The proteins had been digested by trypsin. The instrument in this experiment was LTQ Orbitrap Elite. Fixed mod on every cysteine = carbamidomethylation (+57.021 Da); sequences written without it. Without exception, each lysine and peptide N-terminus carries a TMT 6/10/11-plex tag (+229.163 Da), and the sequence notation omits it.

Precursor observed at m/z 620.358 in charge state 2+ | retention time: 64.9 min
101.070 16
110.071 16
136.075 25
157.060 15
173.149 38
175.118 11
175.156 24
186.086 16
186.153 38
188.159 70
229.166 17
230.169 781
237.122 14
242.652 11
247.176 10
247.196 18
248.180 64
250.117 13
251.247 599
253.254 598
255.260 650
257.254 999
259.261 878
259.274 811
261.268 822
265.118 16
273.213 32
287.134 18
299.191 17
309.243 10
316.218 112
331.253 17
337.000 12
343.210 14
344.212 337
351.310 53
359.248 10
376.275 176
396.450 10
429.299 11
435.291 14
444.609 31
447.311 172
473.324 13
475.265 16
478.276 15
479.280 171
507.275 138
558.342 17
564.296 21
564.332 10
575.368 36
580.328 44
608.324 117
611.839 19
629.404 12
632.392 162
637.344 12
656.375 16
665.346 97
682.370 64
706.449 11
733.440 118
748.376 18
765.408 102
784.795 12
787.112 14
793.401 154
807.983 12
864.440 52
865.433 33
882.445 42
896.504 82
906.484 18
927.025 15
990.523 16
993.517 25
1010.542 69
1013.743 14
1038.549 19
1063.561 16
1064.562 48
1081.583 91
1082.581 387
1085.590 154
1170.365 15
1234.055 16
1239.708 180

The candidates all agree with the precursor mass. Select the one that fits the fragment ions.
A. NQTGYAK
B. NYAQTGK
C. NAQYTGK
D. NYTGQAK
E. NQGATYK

D, which is NYTGQAK.

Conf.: near certain, 99%
Peak identities: {"230.169": "whole tag", "344.212": "b1", "1239.708": "precursor", "376.275": "y1", "447.311": "y2", "479.280": "a2", "632.392": "y4", "793.401": "b5", "507.275": "b2", "733.440": "y5", "608.324": "b3", "316.218": "a1", "765.408": "a5", "665.346": "b4", "896.504": "y6", "864.440": "b6", "580.328": "a3", "575.368": "y3", "136.075": "Y immonium", "611.839": "precursor-17^2+", "558.342": "y3-17", "101.070": "Q immonium", "429.299": "y2-18", "359.248": "y1-17"}